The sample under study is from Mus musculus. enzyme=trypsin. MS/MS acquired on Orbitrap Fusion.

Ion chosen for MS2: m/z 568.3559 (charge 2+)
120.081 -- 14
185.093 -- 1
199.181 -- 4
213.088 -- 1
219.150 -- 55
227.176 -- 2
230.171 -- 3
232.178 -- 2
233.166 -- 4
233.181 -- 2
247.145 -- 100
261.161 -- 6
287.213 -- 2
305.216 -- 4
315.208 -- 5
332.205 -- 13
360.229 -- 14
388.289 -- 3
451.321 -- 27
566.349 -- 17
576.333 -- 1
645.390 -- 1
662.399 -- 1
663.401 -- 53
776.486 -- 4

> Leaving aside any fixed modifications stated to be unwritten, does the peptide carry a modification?
Yes, as follows: a TMTpro tag on K7.

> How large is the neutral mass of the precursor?
By the relation M = (m/z − 1.00728) × 2, M is 1134.697 Da.

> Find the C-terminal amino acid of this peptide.
Residue: lysine (K).

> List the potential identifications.
#1 VFLLPDK(+304.21) (confidence 98%)

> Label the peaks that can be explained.
- y1, 451.321
- y2, 566.349
- y3, 663.401
- y4, 776.486
- b2, 247.145
- b3, 360.229
- y3-H2O, 645.390
- a2, 219.150
- int(PD-CO), 185.093
- int(LL-CO), 199.181
- int(PD), 213.088
- int(LL), 227.176
- int(FL-CO), 233.166
- int(FL), 261.161
- F immonium, 120.081
- tag ion, 305.216

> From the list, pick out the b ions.
b2 and b3.

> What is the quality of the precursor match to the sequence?
From the calculated m/z, 568.3559, an error of -0.1 ppm follows.